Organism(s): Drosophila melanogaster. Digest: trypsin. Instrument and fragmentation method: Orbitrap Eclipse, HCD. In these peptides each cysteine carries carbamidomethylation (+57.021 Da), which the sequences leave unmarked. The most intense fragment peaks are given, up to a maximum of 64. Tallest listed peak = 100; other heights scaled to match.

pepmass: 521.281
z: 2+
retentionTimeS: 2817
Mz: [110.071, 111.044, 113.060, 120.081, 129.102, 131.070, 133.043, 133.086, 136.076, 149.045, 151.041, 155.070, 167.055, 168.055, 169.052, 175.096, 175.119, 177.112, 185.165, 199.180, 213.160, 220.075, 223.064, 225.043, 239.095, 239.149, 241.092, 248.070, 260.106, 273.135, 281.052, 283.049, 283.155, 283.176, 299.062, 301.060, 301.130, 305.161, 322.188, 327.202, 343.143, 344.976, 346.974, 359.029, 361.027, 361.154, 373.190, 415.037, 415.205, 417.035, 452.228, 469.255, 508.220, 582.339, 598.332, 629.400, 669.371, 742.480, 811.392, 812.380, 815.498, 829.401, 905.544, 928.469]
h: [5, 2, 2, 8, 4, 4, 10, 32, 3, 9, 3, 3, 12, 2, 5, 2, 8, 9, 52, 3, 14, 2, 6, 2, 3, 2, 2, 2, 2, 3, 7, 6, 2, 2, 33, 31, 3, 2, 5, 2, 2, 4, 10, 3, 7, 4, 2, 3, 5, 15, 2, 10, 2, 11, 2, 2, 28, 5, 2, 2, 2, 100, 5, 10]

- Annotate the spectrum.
  175.119 -> y1 +R | 322.188 -> y2 +F | 469.255 -> y3 +F | 582.339 -> y4 +L | 669.371 -> y5 +S | 829.401 -> y6 +C | 415.205 -> y6^2 | 928.469 -> y7 +V | 213.160 -> b2 +LV | 373.190 -> b3 +C | 305.161 -> y2-NH3 | 452.228 -> y3-NH3 | 811.392 -> y6-H2O | 812.380 -> y6-NH3 | 185.165 -> a2 | 220.075 -> internal CS-CO | 248.070 -> internal CS | 260.106 -> internal VC | 343.143 -> internal CSL-H2O | 361.154 -> internal CSL | 508.220 -> internal CSLF | 120.081 -> imm F | 133.043 -> imm C(cam)

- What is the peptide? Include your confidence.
  LVCSLFFR
Posterior probability: 99%

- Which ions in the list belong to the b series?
  b2 and b3.

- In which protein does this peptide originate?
  Glutathione S transferase T1 (GstT1, Q7K0B6), residues 110 to 117.